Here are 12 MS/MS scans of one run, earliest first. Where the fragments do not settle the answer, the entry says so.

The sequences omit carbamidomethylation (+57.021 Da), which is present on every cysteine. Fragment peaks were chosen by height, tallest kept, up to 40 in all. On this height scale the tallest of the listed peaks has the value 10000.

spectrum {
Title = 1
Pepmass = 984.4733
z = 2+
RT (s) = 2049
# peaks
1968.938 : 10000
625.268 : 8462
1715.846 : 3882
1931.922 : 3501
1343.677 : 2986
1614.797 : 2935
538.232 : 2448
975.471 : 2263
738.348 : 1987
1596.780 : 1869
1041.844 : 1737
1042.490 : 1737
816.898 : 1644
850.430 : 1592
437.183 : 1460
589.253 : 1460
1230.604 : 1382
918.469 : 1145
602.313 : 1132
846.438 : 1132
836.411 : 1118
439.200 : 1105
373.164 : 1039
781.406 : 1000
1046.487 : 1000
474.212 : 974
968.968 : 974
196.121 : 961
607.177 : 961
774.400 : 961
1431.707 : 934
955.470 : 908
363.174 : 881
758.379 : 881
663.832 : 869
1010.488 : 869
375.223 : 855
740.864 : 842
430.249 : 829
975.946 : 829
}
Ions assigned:
437.18	y4
538.23	y5
625.27	y6
738.35	y7
774.40	b7
1230.60	b12
1343.68	b13
816.90	b16^2
663.83	b13-NH3^2
1614.80	b16-H2O
1715.85	b17-H2O
975.47	p-H2O^2
975.95	p-NH3^2
What it could be:
  NTITKTDADGNVISTTTTD	0.90
Molecular formula: C79H134N22O36; Precursor mass error: -0.5 ppm; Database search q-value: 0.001

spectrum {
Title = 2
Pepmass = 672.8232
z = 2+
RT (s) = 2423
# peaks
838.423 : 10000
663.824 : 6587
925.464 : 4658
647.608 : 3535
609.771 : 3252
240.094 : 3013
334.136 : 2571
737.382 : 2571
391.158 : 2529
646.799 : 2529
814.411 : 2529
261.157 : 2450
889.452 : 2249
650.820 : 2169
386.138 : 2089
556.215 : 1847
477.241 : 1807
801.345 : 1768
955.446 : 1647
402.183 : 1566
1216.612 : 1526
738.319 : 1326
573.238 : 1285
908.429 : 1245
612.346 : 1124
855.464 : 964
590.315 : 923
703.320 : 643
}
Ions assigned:
261.16	y2
590.32	y5
737.38	y6
838.42	y7
925.46	y8
955.45	b8
908.43	y8-NH3
240.09	b2-NH3
402.18	b3-H2O
738.32	b6-NH3
663.82	p-H2O^2
What it could be:
  QQYSTFLSENK	0.99
Molecular formula: C59H89N15O21; Precursor mass error: -2.9 ppm; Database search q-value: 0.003

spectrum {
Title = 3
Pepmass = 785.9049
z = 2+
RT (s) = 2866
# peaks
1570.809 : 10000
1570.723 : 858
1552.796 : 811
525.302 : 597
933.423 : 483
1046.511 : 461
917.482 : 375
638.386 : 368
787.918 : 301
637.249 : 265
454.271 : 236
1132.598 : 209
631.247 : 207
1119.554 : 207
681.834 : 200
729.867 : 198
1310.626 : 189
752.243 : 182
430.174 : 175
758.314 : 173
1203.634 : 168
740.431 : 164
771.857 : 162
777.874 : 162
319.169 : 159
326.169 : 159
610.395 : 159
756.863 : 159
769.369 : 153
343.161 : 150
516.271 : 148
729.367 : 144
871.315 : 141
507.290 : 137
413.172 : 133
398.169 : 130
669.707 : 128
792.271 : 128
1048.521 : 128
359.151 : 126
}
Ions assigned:
319.17	y3
933.42	y9
1046.51	y10
729.37	y14^2
326.17	b3
454.27	b4
525.30	b5
638.39	b6
507.29	b5-H2O
610.40	a6
1570.81	p
729.87	y14^2+i
What it could be:
  LPDKAIDALDEAGSR	0.85
Molecular formula: C66H111N19O25; Precursor mass error: -2.9 ppm; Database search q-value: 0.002

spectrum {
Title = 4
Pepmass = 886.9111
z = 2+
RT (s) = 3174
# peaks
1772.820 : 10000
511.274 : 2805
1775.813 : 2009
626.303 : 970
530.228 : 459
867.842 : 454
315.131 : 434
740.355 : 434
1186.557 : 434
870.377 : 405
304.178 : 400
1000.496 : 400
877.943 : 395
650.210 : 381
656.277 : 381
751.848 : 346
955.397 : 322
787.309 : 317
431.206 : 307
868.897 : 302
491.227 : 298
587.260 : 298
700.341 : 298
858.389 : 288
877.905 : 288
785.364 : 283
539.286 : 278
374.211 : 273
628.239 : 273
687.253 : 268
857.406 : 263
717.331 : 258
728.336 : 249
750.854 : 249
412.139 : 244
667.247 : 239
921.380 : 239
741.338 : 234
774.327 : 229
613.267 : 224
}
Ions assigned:
374.21	y3
511.27	y4
626.30	y5
740.36	y6
1000.50	y8
1186.56	y10
750.85	y12^2
858.39	y14^2
587.26	b5
870.38	y7-NH3
877.91	p-H2O^2
1772.82	p
315.13	int. QDA
What it could be:
  GTNWQDAIFNN(+0.98)HAQR	0.98
Molecular formula: C76H109N25O25; Precursor mass error: +2.8 ppm; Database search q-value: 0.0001

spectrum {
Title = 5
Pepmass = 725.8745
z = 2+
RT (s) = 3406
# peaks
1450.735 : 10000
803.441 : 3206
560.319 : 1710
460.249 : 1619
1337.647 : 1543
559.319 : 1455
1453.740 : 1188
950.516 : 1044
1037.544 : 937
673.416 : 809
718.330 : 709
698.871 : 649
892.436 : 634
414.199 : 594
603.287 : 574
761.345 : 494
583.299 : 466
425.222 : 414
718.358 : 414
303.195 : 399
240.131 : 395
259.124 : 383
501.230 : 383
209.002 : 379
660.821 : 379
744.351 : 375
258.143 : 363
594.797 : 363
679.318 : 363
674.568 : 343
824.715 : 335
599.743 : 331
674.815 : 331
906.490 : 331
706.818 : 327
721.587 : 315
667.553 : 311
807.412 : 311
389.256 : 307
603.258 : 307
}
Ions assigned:
460.25	y4
559.32	y5
803.44	y7
950.52	y8
1037.54	y9
583.30	y10^2
1337.65	y12
414.20	b4
501.23	b5
892.44	b8
660.82	y12-NH3^2
258.14	a3
1450.74	p
What it could be:
  IN(+0.98)GQSFMIVGQQK	0.95
Molecular formula: C63H103N17O20S; Precursor mass error: +4.0 ppm

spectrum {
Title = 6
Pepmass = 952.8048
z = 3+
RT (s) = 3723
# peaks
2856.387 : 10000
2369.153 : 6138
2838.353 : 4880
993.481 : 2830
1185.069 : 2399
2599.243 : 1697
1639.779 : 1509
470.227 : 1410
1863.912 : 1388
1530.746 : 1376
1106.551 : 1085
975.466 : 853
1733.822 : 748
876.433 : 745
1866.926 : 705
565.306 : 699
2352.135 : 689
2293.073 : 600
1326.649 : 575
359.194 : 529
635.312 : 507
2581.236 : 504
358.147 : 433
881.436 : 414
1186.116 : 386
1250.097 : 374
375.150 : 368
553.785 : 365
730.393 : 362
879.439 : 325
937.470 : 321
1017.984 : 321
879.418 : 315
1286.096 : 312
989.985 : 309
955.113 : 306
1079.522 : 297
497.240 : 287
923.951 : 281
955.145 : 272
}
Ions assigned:
565.31	y4
879.44	y7
993.48	y8
497.24	y8^2
1106.55	y9
553.79	y9^2
635.31	y10^2
1326.65	y11
1639.78	y14
1079.52	y18^2
2369.15	y20
1185.07	y20^2
2599.24	y22
359.19	b4
1530.75	b14
1863.91	b17
1017.98	b19^2
975.47	y8-H2O
2352.14	y20-NH3
2581.24	y22-H2O
470.23	b5-H2O
1733.82	b16-NH3
923.95	b17-NH3^2
2856.39	p
730.39	int. PNIKYN
What it could be:
  GSLTEPNIKYNPDTGYLNGEQYNIR	0.99
Molecular formula: C125H190N34O43; Precursor mass error: +7.0 ppm; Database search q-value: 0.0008

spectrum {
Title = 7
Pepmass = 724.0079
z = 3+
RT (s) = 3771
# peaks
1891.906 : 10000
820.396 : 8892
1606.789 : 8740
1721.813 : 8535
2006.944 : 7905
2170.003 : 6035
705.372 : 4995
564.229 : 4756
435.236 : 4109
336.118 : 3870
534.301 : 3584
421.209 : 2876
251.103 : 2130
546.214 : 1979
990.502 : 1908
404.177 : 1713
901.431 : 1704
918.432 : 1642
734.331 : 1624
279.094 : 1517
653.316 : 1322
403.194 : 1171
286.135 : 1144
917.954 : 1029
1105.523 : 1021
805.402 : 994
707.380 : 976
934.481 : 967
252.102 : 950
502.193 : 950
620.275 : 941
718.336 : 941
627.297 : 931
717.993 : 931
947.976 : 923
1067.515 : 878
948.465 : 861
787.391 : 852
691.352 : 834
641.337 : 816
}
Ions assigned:
435.24	y3
534.30	y4
705.37	y6
820.40	y7
990.50	y9
1105.52	y10
1606.79	y14
1721.81	y15
917.95	y16^2
1891.91	y17
2006.94	y18
279.09	b2
336.12	b3
564.23	b5
918.43	b8
546.21	b5-H2O
251.10	a2
718.34	p-NH3^3
2170.00	p
What it could be:
  YDGLDPEKFN(+0.98)GIDGNVYPR	0.99
Molecular formula: C97H140N24O33; Precursor mass error: +0.2 ppm; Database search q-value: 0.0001

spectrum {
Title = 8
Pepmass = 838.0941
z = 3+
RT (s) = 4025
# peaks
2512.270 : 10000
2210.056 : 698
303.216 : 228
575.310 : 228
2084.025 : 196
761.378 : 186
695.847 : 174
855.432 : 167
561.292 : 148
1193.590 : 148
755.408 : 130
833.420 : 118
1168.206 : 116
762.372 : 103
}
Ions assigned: none
What it could be: no peptide assigned

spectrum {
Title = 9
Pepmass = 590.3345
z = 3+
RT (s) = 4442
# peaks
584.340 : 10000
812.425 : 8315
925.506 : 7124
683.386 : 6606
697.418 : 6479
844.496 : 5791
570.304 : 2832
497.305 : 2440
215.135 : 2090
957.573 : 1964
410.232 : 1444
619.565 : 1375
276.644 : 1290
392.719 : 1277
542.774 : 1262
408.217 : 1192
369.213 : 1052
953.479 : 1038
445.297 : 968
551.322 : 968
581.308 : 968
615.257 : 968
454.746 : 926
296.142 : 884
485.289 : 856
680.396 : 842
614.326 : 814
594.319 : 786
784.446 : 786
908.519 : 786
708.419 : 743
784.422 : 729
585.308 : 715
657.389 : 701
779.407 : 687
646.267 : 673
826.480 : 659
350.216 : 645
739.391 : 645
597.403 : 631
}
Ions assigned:
497.31	y5
584.34	y6
697.42	y7
844.50	y8
957.57	y9
570.30	b5
683.39	b6
812.43	b7
925.51	b8
680.40	y7-NH3
826.48	y8-H2O
276.64	b5-H2O^2
454.75	b8-NH3^2
What it could be:
  LRNEGIEIFLSGT(-18.01)PIK	0.35

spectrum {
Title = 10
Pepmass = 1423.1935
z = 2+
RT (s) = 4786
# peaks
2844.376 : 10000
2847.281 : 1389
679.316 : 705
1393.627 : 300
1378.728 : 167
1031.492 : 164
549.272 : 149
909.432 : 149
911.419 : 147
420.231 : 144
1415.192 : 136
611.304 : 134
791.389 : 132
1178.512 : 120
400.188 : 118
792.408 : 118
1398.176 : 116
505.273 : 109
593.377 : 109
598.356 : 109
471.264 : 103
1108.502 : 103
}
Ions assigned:
679.32	y5
1378.73	y11
549.27	b5
791.39	b7
1108.50	b10
1178.51	b11-NH3
What it could be:
  AYSVQLEAMDSQAAPFIITQPEFMR via the M+2 peak	0.60

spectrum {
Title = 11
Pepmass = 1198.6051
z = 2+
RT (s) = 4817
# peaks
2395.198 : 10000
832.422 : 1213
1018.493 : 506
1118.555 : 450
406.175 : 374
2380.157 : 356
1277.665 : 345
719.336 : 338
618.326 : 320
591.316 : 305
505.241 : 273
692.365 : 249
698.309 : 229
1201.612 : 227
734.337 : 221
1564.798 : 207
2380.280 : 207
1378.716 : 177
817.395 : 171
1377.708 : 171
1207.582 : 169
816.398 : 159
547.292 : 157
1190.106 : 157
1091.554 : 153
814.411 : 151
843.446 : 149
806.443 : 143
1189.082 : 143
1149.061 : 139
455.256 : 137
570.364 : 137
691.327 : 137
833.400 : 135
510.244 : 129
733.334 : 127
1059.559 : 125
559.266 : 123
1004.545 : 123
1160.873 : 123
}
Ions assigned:
591.32	y5
692.37	y6
1004.55	y9
1377.71	y13
1059.56	y19^2
406.18	b3
505.24	b4
618.33	b5
832.42	b7
1018.49	b8
814.41	b7-H2O
2395.20	p
1378.72	y13+i
What it could be:
  YNQVIDVWTSANAQLTELAMK via the M+1 peak	0.90
Molecular formula: C106H167N27O34S

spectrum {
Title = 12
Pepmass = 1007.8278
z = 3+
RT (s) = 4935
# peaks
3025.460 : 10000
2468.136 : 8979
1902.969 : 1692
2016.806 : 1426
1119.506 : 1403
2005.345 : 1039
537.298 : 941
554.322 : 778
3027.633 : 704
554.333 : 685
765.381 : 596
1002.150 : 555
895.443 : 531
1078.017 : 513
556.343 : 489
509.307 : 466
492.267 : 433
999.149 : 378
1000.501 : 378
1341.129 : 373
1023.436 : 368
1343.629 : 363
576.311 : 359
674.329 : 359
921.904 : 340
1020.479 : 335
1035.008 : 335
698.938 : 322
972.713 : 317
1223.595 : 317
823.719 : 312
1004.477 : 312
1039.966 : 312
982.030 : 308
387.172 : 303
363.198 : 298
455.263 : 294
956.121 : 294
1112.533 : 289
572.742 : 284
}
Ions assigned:
1119.51	y9
2468.14	y22
1341.13	y24^2
455.26	b5
554.33	b6
1902.97	b19
537.30	b6-NH3
1002.15	p-NH3^3
What it could be:
  VGALNVPQSIIDAGGDPYIYSFFPESSR with a sodium ion in place of a proton (+21.982 Da); the site is not settled	0.40

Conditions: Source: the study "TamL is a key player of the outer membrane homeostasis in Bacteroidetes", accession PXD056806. Organism: Flavobacterium johnsoniae. Cleaved with trypsin. Instrument: timsTOF Pro.